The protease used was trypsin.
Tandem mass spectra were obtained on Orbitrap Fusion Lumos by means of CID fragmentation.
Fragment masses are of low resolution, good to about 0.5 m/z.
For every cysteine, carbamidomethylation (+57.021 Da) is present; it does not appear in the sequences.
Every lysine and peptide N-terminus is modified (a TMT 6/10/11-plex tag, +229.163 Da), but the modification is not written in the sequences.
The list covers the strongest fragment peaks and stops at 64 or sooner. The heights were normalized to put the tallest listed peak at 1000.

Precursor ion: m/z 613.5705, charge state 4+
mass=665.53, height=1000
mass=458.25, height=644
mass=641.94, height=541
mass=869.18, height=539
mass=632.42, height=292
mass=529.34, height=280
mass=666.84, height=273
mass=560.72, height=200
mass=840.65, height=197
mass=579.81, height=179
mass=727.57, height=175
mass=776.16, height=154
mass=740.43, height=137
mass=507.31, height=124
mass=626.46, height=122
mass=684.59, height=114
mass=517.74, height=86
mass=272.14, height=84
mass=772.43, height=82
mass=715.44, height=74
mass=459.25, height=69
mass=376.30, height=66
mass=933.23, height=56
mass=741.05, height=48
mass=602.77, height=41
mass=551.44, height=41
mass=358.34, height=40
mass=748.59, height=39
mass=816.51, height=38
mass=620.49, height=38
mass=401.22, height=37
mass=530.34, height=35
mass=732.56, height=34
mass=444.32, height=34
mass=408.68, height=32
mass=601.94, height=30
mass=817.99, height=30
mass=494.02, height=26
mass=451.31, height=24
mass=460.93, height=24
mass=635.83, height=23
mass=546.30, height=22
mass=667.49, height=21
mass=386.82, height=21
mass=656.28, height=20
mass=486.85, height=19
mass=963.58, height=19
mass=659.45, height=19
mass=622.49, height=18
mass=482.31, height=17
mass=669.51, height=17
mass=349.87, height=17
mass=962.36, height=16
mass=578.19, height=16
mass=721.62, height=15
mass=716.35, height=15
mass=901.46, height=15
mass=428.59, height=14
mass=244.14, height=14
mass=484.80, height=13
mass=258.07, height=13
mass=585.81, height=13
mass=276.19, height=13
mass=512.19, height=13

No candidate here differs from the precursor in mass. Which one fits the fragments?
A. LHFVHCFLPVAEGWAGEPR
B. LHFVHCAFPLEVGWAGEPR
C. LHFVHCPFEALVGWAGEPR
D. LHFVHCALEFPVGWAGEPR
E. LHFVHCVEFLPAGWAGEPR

A - LHFVHCFLPVAEGWAGEPR.

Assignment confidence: 99%
Fragment assignments: 272.14 (y2), 401.22 (y3), 458.25 (y4), 529.34 (y5), 715.44 (y6), 358.34 (y6(2+)), 772.43 (y7), 386.82 (y7(2+)), 451.31 (y8(2+)), 740.43 (b10(2+)), 776.16 (b11(2+)), 517.74 (b11(3+)), 840.65 (b12(2+)), 560.72 (b12(3+)), 869.18 (b13(2+)), 579.81 (b13(3+)), 665.53 (b15(3+)), 684.59 (b16(3+)), 727.57 (b17(3+)), 632.42 (y12-H2O(2+)), 459.25 (y4 13C), 530.34 (y5 13C), 716.35 (y6 13C)